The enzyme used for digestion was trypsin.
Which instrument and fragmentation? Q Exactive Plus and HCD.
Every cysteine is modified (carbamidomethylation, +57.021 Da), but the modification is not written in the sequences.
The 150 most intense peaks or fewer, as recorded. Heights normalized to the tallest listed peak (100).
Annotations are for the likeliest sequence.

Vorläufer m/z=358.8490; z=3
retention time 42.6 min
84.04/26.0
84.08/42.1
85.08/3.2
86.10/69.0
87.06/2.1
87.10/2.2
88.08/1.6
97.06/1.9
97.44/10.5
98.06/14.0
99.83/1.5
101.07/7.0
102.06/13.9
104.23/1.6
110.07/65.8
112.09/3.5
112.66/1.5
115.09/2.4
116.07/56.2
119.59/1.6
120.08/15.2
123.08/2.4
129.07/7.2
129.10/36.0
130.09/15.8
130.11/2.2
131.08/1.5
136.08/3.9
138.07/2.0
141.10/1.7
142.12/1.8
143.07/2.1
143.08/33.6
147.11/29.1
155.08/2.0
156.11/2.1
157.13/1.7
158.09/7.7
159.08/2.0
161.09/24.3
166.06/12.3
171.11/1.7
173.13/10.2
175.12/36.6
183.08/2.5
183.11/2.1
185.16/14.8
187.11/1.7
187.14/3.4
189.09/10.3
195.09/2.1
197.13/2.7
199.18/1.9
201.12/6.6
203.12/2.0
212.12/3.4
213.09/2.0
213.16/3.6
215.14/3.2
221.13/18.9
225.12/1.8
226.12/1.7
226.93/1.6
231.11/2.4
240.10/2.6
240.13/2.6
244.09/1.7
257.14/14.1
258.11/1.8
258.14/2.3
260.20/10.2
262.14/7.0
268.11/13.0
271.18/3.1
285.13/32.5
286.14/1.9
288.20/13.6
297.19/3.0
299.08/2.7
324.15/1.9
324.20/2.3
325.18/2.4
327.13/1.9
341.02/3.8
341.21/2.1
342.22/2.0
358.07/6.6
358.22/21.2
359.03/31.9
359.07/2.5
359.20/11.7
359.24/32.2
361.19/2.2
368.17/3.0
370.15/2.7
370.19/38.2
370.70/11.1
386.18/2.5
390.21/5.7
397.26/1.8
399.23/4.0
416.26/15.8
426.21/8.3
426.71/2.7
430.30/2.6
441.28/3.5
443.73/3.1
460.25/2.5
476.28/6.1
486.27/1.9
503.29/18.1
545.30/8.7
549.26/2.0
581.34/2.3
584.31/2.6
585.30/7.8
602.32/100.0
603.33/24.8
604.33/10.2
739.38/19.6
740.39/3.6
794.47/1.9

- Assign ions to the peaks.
  175.12 is y1 +R, 288.20 is y2 +L, 416.26 is y3 +Q, 545.30 is y4 +E, 602.32 is y5 +G, 739.38 is y6 +H, 370.19 is y6^2+, 443.73 is y7^2+ +F, 189.09 is b2 +ST, 158.09 is y1-NH3, 271.18 is y2-NH3, 399.23 is y3-NH3, 584.31 is y5-H2O, 585.30 is y5-NH3, 361.19 is y6-H2O^2+, 161.09 is a2, 195.09 is HG internal, 240.10 is EQ-H2O internal, 257.14 is FH-CO internal, 258.11 is EQ internal, 285.13 is FH internal, 368.17 is TFH-H2O internal, 386.18 is TFH internal, 84.04 is imm. E-H2O, 86.10 is imm. L/I, 101.07 is imm. Q, 102.06 is imm. E, 110.07 is imm. H, 112.09 is imm. R-NH3, 120.08 is imm. F, 87.10 is imm. L/I isotope, 258.14 is FH-CO internal isotope, 286.14 is FH internal isotope, 370.70 is y6^2+ isotope, 603.33 is y5 isotope, 604.33 is y5 2nd isotope, 740.39 is y6 isotope

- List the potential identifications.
  STFHGEQLR, probability 99%